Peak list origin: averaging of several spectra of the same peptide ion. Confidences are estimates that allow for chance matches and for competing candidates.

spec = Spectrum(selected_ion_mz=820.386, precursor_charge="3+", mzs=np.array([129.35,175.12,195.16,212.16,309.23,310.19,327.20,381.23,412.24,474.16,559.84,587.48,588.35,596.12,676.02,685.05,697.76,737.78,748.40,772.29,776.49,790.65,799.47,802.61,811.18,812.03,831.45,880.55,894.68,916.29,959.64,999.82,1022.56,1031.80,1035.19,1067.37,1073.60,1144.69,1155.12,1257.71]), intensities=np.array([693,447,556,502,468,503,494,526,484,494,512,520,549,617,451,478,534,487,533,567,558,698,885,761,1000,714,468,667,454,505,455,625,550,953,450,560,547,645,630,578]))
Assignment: NPDAGSSAVM[+15.9949]GAQIAYM[+15.9949]ITHHQK
Confidence: near certain, 99%
Calculated mass: 2458.1369 Da | Matched intensity: 34%
Fragment matches: y3 412.24; y8 1073.60; y9 1144.69; y10 1257.71; y15++ 880.55; y15+++ 587.48; y16++ 916.29; y17++ 959.64; y19++ 1031.80; y20++ 1067.37; b2 212.16; b3 327.20; b9 799.47

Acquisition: The biological material was derived from Zea mays. The technique used to fragment the peptides was HCD. MS2 resolution: low (0.5 m/z tolerance).